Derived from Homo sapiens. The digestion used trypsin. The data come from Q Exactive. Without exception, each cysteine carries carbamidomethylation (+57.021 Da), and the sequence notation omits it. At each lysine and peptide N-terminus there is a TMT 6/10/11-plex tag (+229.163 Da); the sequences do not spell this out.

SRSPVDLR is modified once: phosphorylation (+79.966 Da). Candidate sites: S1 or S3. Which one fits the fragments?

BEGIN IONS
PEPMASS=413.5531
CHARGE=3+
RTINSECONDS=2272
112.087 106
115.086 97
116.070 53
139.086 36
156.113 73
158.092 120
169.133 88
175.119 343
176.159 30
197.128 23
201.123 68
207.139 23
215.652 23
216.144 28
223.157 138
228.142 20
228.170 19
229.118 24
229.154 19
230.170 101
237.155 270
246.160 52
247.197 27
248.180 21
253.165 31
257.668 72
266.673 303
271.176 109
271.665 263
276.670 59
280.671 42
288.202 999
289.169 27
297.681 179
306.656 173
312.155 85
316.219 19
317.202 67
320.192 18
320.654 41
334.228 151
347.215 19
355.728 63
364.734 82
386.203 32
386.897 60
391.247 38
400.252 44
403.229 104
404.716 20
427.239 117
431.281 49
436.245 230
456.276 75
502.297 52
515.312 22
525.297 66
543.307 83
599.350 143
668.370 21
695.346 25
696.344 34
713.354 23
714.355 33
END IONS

The fragment evidence, b2++ at 237.155 and b1 at 317.202, agrees with S3 but not with S1. S3 is the modified position, so the peptide reads SRS(ph)PVDLR.

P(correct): 0.99
Marked peaks:
y1	175.119
y2	288.202
y3	403.229
y4	502.297
y5	599.350
b1	317.202
b2++	237.155
b3++	320.654
y1-NH3	158.092
y2-NH3	271.176
y3-NH3	386.203
y6-H3PO4	668.370
b2-NH3	456.276
b3-H3PO4++	271.665
b4-H3PO4++	320.192
b6-H3PO4++	427.239
int PV-CO	169.133
int PV	197.128
int DL-CO	201.123
int DL	229.118
int PVD	312.155
immonium R-NH3	112.087
whole tag	230.170